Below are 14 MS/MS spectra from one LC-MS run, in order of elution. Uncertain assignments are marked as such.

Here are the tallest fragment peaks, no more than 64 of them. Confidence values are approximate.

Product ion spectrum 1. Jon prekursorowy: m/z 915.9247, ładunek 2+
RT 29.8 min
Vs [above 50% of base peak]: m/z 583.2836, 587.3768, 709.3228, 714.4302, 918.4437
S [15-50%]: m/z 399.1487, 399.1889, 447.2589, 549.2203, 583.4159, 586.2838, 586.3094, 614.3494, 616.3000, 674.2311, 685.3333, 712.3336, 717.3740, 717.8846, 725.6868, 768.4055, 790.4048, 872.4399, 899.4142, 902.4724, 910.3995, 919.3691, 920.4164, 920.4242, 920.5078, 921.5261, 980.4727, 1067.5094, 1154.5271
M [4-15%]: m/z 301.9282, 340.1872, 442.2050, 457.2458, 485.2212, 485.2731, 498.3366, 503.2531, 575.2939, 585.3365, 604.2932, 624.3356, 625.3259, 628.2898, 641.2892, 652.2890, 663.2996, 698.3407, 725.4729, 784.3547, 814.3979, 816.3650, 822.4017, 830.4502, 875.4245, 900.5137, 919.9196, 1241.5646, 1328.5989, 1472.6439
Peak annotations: {"y5": 652.29, "y6 +G": 709.32, "y7 +I": 822.40, "y9 +SA": 980.47, "y10 +S": 1067.51, "y11 +S": 1154.53, "y12 +S": 1241.56, "y13 +S": 1328.60, "y15 +GS": 1472.64, "b6": 503.25, "y8-18": 875.42}
Candidate: SLSAGSSSSSSAIGNESFR, fairly confident
Measured neutral mass: 1829.835 Da; Residues the ladder does not order: S1-A4, G5-S6, S11-A12, N15-R19

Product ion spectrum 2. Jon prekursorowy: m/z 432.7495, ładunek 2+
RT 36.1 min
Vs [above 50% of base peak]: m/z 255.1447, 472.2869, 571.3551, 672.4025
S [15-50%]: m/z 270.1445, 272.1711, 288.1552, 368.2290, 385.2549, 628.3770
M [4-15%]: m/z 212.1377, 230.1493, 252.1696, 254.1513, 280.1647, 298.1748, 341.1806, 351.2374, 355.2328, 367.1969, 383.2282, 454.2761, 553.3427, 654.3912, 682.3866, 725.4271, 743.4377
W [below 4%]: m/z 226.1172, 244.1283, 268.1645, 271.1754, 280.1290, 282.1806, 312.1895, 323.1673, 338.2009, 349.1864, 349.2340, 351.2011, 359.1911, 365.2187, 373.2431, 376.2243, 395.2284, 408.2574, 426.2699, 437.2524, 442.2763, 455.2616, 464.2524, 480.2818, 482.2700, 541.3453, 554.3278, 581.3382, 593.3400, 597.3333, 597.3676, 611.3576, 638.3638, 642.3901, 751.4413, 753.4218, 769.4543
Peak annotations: {"y2 +PR": 272.17, "y6": 638.36, "b3 +[Delta:H(2)C(2)]-LSA": 298.17, "b4 +P": 395.23, "b6 +TP": 593.34, "y2-17": 255.14, "b3-18": 280.16, "int APT": 270.14, "int APTP": 367.20}
Candidate: [Delta:H(2)C(2)]-LSAPTPPR, tentative
Measured neutral mass: 863.484 Da

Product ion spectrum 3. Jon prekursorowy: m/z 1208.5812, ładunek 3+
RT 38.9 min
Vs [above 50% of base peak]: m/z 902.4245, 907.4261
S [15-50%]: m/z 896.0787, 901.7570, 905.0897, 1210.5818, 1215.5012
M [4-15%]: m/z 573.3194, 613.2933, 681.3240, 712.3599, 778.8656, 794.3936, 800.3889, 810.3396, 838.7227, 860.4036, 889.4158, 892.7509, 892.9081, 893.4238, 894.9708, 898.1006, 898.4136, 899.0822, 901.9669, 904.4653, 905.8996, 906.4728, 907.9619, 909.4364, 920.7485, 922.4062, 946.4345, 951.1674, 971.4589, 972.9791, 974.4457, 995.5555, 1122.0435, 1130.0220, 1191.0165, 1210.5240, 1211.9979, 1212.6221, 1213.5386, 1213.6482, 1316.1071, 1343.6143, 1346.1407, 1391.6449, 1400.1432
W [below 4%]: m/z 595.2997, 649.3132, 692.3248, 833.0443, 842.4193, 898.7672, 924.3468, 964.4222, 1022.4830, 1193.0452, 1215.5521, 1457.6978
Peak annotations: {"y6": 613.29, "y7 +V": 712.36, "y10 +GLL": 995.56, "b8": 810.34, "b14^2+": 692.32, "b20^2+": 971.46, "b23^2+ +TSE": 1130.02, "b27^2+": 1343.61, "b28^2+ +L": 1400.14, "b19-18^2+": 905.90, "b28-17^2+": 1391.64}
Candidate: HTGADNVDKVTSASATGESLTSEQQNGLLVTTASPH, fairly confident
Measured neutral mass: 3622.722 Da; Residues the ladder does not order: H1-D8, K9-S14, A15-L20, T21-E23, Q24-N26, T31-H36

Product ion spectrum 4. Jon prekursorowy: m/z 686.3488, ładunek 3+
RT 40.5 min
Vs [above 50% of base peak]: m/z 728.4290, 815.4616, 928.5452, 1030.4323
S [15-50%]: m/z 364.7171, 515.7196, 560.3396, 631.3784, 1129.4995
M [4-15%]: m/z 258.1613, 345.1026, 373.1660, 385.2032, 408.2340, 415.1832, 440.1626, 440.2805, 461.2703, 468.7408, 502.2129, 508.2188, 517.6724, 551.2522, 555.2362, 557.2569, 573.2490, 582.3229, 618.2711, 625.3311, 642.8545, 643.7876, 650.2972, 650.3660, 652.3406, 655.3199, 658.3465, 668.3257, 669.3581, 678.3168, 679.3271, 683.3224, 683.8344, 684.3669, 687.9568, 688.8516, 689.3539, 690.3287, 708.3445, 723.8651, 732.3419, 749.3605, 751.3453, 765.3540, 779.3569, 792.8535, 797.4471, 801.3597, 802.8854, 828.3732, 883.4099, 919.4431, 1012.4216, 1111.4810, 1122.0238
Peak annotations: {"y5": 461.27, "y6 +V": 560.34, "y7 +A": 631.38, "y8 +P": 728.43, "y8^2+": 364.72, "y9 +S": 815.46, "y9^2+": 408.23, "y10 +I": 928.55, "b4": 502.21, "b5 +A": 573.25, "b7 +ID": 801.36, "b9 +ND": 1030.43, "b9^2+": 515.72, "b10 +V": 1129.50, "b14^2+": 749.36, "y9-18": 797.45, "b5-18": 555.24, "b6-18": 668.33, "b9-18": 1012.42, "b10-18": 1111.48, "int DND": 345.10}
Candidate: [Acetyl]-DKSEAIDNDVISPAVGSGIK, leaning
Measured neutral mass: 2056.025 Da

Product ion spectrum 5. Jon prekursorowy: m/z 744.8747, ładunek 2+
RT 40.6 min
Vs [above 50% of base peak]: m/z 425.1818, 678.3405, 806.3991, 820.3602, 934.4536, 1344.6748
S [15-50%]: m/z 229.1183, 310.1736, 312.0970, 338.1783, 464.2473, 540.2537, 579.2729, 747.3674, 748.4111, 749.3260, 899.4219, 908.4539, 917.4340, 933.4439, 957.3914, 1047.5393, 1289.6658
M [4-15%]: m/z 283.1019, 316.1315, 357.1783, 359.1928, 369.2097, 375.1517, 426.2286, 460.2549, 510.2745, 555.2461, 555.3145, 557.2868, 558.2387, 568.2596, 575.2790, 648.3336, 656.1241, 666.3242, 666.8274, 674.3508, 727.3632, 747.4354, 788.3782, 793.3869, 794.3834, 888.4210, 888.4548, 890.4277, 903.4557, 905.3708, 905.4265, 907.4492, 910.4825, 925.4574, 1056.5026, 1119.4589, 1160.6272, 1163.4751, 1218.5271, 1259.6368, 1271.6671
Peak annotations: {"y4": 460.25, "y6 +C[Carbamidomethyl]E": 749.33, "y7 +A": 820.36, "y8 +I": 933.44, "y11 +VNL": 1259.64, "b2 +EV": 229.12, "b5 +VNL": 555.31, "b3-18": 310.17, "y8 isotope": 934.45}
Candidate: EVVNLIAC[Carbamidomethyl]EGVER selected as M+1, tentative
Measured neutral mass: 1487.735 Da (M+1 peak)

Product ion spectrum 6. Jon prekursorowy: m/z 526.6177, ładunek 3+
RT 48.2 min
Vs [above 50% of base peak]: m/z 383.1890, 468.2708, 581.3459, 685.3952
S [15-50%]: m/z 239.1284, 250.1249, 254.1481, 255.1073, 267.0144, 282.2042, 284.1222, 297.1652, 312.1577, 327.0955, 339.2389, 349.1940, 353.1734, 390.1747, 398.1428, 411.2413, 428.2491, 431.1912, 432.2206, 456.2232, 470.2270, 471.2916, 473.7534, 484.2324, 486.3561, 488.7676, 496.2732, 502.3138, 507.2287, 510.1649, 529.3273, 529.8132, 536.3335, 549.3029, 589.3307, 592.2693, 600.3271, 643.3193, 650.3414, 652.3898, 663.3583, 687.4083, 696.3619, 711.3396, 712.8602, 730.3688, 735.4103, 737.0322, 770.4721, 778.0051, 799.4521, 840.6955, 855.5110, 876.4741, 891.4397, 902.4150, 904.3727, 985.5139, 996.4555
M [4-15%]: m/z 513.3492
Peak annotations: {"y3 +HVR": 411.24, "y4 +G": 468.27, "y5 +I": 581.35, "y6 +A": 652.39, "y7 +F": 799.45, "y9 +GE": 985.51, "b3 +[Delta:H(2)C(2)]-LDQ": 383.19, "b4 +L": 496.27, "b6 +PG": 650.34, "y11-18^2+": 589.33, "int PGE": 284.12, "int PGEF": 431.19}
Candidate: [Delta:H(2)C(2)]-LDQLPGEFAIGHVR, fairly confident
Measured neutral mass: 1576.831 Da; Residues the ladder does not order: L1-Q3, H12-R14

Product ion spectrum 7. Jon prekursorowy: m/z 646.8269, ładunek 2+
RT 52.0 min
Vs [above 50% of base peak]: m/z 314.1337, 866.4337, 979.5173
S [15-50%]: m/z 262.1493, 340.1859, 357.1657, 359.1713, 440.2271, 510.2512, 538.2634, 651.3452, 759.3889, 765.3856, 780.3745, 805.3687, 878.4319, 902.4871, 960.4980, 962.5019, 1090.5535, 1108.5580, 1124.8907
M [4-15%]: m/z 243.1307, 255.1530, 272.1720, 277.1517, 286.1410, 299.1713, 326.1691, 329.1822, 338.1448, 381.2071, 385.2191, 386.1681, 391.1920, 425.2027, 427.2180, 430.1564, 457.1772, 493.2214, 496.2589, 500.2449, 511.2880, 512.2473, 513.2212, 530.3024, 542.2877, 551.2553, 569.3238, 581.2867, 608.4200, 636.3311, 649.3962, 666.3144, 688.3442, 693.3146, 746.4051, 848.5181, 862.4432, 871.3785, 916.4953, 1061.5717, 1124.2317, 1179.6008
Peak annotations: {"y2 +SR": 262.15, "y3 +E": 391.19, "y4 +F": 538.26, "y5 +L": 651.35, "y6 +N": 765.39, "y7 +T": 866.43, "y8 +L": 979.52, "y9 +E": 1108.56, "y10 +A": 1179.60, "b3 +[Acetyl]-AAE": 314.13, "b4 +L": 427.22, "y7-17^2+": 425.20, "y9-18": 1090.55, "b5-18": 510.25, "a3": 286.14, "int EL": 243.13, "int LTN": 329.18}
Candidate: [Acetyl]-AAELTNLFESR, fairly confident
Measured neutral mass: 1291.639 Da; Residues the ladder does not order: S10-R11

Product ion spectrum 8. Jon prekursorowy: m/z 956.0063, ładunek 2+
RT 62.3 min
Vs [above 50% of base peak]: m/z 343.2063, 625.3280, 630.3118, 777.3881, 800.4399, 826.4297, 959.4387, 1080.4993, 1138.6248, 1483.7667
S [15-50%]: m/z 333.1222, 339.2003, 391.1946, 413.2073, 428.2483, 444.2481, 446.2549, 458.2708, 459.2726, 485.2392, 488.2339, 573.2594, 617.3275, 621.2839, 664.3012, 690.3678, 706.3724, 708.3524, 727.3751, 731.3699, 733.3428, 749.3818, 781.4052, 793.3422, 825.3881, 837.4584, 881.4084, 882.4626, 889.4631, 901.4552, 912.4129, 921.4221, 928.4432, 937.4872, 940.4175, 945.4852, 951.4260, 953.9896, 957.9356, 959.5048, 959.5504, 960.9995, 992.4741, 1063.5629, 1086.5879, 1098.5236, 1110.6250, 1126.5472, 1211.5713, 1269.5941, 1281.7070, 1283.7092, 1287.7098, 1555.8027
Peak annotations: {"y3 +PAR": 343.21, "y7": 800.44, "y11": 1281.71, "y13 +SD": 1483.77, "b5": 428.25, "b7 +SD": 630.31, "b9 +PV": 826.43, "y12-17^2+": 690.37, "b4-18": 339.20}
Candidate: AATLASDPVWVMNVIPAR, leaning
Measured neutral mass: 1909.998 Da

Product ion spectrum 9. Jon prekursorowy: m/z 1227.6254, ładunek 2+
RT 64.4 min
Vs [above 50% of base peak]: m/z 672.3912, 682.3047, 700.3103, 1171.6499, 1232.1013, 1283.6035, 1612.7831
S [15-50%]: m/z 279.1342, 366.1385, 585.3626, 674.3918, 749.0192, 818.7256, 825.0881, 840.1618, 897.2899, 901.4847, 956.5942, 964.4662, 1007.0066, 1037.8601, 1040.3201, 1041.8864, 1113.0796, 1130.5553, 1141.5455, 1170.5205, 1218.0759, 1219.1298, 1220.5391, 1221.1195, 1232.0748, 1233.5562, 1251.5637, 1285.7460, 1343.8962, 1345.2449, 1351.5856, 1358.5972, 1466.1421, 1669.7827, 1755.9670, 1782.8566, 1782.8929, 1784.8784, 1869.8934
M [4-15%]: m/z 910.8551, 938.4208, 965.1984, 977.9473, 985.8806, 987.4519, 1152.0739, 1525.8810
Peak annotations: {"y5": 585.36, "y6 +S": 672.39, "y11": 1171.65, "y15": 1525.88, "b7": 700.31, "b13": 1170.52, "b14 +I": 1283.60, "b17 +SEL": 1612.78, "b18 +G": 1669.78, "b19 +I": 1782.86, "b20 +S": 1869.89, "b7-18": 682.30, "precursor-17^2+": 1219.13}
Candidate: [Delta:H(2)C(2)]-VGDSESVGGDGLAISELGISPEIVK, doubtful
Measured neutral mass: 2453.236 Da

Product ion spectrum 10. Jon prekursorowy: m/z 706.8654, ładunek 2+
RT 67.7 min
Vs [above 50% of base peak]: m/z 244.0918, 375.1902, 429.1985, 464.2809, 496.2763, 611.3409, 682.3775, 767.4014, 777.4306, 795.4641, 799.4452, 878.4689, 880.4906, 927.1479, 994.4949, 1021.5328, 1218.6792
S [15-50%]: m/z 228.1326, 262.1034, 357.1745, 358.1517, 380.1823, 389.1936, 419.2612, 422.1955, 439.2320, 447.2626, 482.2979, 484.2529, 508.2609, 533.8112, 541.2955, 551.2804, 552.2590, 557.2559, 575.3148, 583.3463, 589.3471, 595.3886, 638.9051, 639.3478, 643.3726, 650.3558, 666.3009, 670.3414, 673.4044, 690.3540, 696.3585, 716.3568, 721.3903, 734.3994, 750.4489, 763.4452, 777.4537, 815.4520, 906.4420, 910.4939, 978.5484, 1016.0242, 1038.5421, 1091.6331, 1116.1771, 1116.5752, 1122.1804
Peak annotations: {"y2 +NE": 262.10, "y3 +I": 375.19, "b5": 482.30, "b6 +E": 611.34, "b7 +A": 682.38, "b8 +L": 795.46, "b9 +D": 910.49, "b10 +Q": 1038.54, "y2-18": 244.09, "y3-18": 357.17, "b5-18": 464.28, "b8-18": 777.45, "b10-17": 1021.53, "a3": 228.13, "a6": 583.35, "int EALD": 429.20}
Candidate: GPTLLEALDQINE, confident
Measured neutral mass: 1411.716 Da; Residues the ladder does not order: G1-L5, N12-E13

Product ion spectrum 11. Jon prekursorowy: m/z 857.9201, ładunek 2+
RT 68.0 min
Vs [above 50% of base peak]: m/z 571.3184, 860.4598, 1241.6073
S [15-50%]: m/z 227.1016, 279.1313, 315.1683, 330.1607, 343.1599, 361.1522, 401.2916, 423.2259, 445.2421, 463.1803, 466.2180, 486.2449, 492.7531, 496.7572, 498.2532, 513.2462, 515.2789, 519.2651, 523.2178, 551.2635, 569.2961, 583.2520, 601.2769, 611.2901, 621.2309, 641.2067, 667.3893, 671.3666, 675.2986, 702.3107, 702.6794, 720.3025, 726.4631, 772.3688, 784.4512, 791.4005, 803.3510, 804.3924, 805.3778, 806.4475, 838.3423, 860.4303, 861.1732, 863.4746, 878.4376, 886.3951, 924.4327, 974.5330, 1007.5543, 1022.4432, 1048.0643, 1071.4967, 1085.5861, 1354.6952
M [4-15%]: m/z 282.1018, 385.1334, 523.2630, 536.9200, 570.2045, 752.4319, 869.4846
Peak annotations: {"y3 +FEK": 423.23, "y8": 924.43, "y9 +F": 1071.50, "y11 +GL": 1241.61, "y12 +L": 1354.70, "b3 +SC[Carbamidomethyl]L": 361.15, "b7": 791.40, "b5-18": 513.25}
Candidate: SC[Carbamidomethyl]LLGLFLDGSEFEK, tentative
Measured neutral mass: 1713.826 Da

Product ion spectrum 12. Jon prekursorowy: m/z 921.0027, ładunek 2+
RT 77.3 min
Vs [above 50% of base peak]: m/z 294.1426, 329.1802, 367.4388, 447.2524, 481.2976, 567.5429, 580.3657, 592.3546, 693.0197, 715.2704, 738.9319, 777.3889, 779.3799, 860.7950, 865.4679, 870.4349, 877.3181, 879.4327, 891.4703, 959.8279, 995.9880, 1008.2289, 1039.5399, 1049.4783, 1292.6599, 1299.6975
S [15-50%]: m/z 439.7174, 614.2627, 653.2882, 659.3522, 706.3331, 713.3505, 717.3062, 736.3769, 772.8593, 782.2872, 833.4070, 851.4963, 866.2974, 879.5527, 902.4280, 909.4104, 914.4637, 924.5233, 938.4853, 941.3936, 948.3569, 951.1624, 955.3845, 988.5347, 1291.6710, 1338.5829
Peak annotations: {"y6": 706.33, "y9 +SQQ": 1049.48, "b4": 481.30, "b5 +V": 580.37, "b8 +LVS": 879.55}
Candidate: [Delta:H(2)C(2)]-LLLDVLVSQQSEDSLR, tentative
Measured neutral mass: 1839.991 Da

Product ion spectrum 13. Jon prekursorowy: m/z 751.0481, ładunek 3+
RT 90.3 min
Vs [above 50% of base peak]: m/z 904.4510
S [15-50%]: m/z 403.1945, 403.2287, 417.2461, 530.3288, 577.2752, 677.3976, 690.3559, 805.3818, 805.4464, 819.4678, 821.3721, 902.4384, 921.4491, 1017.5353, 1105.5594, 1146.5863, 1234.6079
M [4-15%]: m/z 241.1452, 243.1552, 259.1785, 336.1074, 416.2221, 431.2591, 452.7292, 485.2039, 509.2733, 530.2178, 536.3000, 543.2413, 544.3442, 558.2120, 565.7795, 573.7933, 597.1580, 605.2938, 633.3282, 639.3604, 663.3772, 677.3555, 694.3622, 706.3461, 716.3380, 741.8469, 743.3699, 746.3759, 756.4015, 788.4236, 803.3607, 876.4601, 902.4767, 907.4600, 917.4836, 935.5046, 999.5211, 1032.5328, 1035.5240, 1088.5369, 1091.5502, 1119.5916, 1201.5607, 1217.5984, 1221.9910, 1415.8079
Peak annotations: {"y8": 902.48, "y19^2+": 1032.53, "b8": 805.38, "b9 +V": 904.45, "b12 +GQK": 1217.60, "b7-18": 716.34, "a9": 876.46}
Candidate: DAFSVVDAVGQKMGLTSYFSK selected as M+1, doubtful
Measured neutral mass: 2250.122 Da (M+1 peak)

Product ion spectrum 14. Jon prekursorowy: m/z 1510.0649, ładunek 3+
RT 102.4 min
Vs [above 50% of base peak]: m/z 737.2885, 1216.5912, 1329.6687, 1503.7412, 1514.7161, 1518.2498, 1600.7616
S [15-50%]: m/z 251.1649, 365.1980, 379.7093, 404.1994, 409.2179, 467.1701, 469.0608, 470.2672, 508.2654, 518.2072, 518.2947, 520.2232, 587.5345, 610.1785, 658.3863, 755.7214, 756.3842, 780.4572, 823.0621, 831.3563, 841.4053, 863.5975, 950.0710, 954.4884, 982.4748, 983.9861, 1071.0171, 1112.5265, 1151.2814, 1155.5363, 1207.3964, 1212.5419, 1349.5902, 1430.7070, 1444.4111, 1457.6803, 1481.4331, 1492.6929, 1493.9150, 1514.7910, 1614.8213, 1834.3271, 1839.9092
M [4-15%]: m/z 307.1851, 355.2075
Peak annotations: {"y6": 737.29, "y17^2+": 982.47, "y20^2+ +SQM": 1155.54, "y25^2+": 1457.68, "b7": 841.41, "b8 +I": 954.49, "b10 +DF": 1216.59, "b11 +L": 1329.67, "b12 +T": 1430.71}
Candidate: LDNLQQEIDFLTALYQAELSQMQTQISETNVILSMDNNR[Deamidated], tentative
Measured neutral mass: 4527.173 Da

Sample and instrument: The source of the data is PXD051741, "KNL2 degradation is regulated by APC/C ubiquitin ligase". Derived from Arabidopsis thaliana. Recorded for this sample: extract: IgG bead affinity purification, in-gel tryptic digest. Enzymatic digestion was performed using trypsin. Acquired on maXis.